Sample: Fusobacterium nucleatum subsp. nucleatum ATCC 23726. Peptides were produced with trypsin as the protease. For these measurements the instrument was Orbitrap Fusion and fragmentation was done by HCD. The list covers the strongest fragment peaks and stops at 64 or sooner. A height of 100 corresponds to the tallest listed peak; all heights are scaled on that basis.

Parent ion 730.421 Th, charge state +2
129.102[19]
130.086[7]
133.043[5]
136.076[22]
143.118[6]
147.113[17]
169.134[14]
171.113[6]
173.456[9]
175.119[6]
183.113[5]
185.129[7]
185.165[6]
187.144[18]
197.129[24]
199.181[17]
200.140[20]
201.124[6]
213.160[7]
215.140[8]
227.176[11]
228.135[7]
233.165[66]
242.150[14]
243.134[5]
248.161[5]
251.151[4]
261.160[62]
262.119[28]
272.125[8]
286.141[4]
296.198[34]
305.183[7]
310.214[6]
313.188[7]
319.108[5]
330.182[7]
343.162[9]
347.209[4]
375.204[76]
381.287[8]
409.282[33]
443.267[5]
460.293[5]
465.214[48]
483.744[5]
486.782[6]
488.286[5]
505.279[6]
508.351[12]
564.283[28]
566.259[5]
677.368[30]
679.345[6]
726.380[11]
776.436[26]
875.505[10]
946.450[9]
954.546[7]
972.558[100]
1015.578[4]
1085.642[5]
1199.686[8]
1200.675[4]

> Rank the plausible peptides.
LFNLPVVLVC[Carbamidomethyl]GTK
Conf.: very strong, 99%

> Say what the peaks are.
129.102 is y1-18 | 130.086 is y1-17 | 133.043 is immonium C(cam) | 147.113 is y1 | 169.134 is internal PV-28 | 185.165 is internal VL-28 | 197.129 is internal PV | 200.140 is internal NL-28 | 213.160 is internal VL | 228.135 is internal NL | 233.165 is a2 | 248.161 is y2 | 261.160 is b2 | 262.119 is internal FN | 296.198 is internal PVV | 305.183 is y3 | 310.214 is internal LPV | 319.108 is internal C[Carbamidomethyl]GT | 330.182 is y6-18(2+) | 347.209 is a3 | 375.204 is b3 | 409.282 is internal LPVV | 460.293 is a4 | 465.214 is y4 | 486.782 is y9(2+) | 488.286 is b4 | 508.351 is internal PVVLV | 564.283 is y5 | 677.368 is y6 | 776.436 is y7 | 875.505 is y8 | 954.546 is y9-18 | 972.558 is y9 | 1085.642 is y10 | 1199.686 is y11

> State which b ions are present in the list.
b2, b3 and b4.

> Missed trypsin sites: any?
No.

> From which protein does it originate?
ATP-dependent dethiobiotin synthetase BioD (bioD, Q8RET9), residues 136 to 148.

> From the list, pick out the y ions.
y1, y2, y3, y4, y5, y6, y7, y8, y9, y10 and y11.